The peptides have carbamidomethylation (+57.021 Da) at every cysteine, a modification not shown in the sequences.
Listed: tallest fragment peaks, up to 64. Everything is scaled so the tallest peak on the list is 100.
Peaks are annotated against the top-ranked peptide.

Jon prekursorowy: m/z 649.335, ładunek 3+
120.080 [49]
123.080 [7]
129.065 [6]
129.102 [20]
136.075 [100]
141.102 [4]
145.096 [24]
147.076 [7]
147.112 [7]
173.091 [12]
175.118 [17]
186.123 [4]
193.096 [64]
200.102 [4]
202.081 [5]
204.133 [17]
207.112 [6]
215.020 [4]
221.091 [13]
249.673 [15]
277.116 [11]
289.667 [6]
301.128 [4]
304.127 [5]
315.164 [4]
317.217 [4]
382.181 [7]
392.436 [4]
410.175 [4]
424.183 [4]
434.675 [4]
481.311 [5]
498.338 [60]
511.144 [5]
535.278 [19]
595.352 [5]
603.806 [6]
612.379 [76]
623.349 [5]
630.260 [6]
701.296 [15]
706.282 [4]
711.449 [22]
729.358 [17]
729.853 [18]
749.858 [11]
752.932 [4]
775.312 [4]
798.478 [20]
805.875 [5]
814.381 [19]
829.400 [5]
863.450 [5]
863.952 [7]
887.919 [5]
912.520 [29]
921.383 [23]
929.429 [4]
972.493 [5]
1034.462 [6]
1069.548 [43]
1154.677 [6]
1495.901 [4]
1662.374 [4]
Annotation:
y1 +R	175.118
y4 +PLL	498.338
y4^2	249.673
y5 +N	612.379
y6 +V	711.449
y7 +S	798.478
y8 +N	912.520
y15^2	863.450
b2 +GY	221.091
b6	630.260
b8 +YQ	921.383
b9 +I	1034.462
y4-NH3	481.311
y5-NH3	595.352
b7-H2O	775.312
a2	193.096
internal-NS	202.081
internal-HY	301.128
internal-INS	315.164
internal-SANH	410.175
Imm-Y	136.075
y15^2 isotope	863.952
Peptide candidates:
* GYSANHYQINSVNPLLR (prob. 99%)
PTMs: none
Chemical formula: C86H132N26O26
Matched intensity: 54%
Backbone bonds with an ion: 9 of 16
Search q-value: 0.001
Source protein: RNA-binding protein PIN4 (PIN4, P34217)
Protein's organism: Saccharomyces cerevisiae
Peptide ends: one end was not made by the enzyme
Order taken from the database: G1-Y2, S3-H6, Y7-Q8, P14-L16

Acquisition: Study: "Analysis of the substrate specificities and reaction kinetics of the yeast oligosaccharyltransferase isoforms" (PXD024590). The sample is from Saccharomyces cerevisiae. Digestion was done with trypsin. MS2 spectra: HCD, acquired on Q Exactive.